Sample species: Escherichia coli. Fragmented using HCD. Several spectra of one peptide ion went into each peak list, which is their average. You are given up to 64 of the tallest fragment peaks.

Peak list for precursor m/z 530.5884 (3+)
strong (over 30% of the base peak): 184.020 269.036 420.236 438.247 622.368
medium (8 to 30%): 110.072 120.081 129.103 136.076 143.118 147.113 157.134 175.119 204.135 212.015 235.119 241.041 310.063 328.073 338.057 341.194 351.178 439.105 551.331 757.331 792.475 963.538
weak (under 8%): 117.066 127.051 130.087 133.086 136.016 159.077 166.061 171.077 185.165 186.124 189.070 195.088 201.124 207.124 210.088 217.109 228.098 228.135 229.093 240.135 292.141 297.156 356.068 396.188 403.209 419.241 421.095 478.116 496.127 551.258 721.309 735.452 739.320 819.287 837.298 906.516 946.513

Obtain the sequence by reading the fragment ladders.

Given a precursor m/z of 530.5884 and a charge of 3+, the neutral mass equals 1588.743 Da.

The y ladder begins at 19.018 (water plus a proton) and is read from the C-terminus:
y1 147.113: +128.095 = K
y2 204.135: +57.022 = G
y3 341.194: +137.059 = H
y4 438.247: +97.053 = P
y5 551.331: +113.084 = L/I
y6 622.368: +71.037 = A
y7 735.452: +113.084 = L/I
y8 792.475: +57.023 = G
y9 906.516: +114.041 = N
y10 963.538: +57.022 = G
What remains between the final y ion and the whole peptide (MH+)? 626.21 = an unread stretch

b series read N-terminus first; origin at a proton (1.007):
b2 189.070: +188.063 = a gap (could be G + M, or S + T, in either order)
b3 356.068: +166.998 = S(+79.97)

From b 356.068, y 963.538 and the neutral mass: 271.15 = an unread stretch

Result: {188.063}S[Phospho]{271.15}GNGLALPHGK, incomplete where a mass is shown. L is written for L/I.

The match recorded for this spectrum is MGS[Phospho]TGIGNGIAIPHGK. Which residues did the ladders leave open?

MG weighs 188.062, for the gap of 188.063.
TGI weighs 271.153, for the gap of 271.15.
The peptide's calculated mass is 1588.743 Da.

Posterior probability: 0.90
Could also be: MGST[Phospho]GIGNGIAIPHGK 0.10
Ions assigned, assuming the first: {"438.247": "y(4)", "622.368": "y(6)", "420.236": "y(4)-H2O", "235.119": "internal PH", "110.072": "imm H", "129.103": "y(1)-H2O", "341.194": "y(3)", "338.057": "b(3)-H2O", "328.073": "a(3)", "204.135": "y(2)", "551.331": "y(5)", "963.538": "y(10)", "147.113": "y(1)", "792.475": "y(8)", "439.105": "b(4)-H2O", "757.331": "b(9)-H3PO4", "356.068": "b(3)", "496.127": "b(5)-H2O", "130.087": "y(1)-NH3", "735.452": "y(7)", "229.093": "internal GNG", "207.124": "internal PH-CO", "189.070": "b(2)", "946.513": "y(10)-NH3", "195.088": "internal HG", "292.141": "internal PHG", "159.077": "internal TG", "186.124": "y(2)-H2O", "419.241": "internal AIPH", "906.516": "y(9)", "837.298": "b(9)-H2O", "228.135": "internal GIG"}